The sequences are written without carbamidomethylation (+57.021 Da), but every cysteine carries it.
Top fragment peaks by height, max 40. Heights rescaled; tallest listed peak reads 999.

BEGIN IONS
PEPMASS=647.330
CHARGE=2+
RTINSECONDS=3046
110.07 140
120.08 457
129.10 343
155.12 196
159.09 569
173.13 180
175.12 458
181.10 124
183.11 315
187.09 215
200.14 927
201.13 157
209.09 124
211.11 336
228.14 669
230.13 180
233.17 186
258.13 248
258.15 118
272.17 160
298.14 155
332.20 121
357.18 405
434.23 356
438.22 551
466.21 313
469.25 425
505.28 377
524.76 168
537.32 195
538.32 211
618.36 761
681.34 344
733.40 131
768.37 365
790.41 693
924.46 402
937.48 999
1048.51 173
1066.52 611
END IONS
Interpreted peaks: 120.08 = imm F; 173.13 = internal IS-CO; 175.12 = y1; 183.11 = internal IS-H2O; 200.14 = a2; 201.13 = internal IS; 211.11 = b2-NH3; 228.14 = b2; 357.18 = b3; 505.28 = y4; 524.76 = y9-H2O++; 618.36 = y5; 790.41 = y7; 937.48 = y8; 1048.51 = y9-H2O; 1066.52 = y9
Leading candidate: NLEFGDISKDR - 99%
Molecular formula: C55H88N16O20 | Monoisotopic mass: 1292.6361 Da | Backbone bonds with an ion: 6 of 10

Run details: The sample was prepared from Homo sapiens. Fragmented using HCD.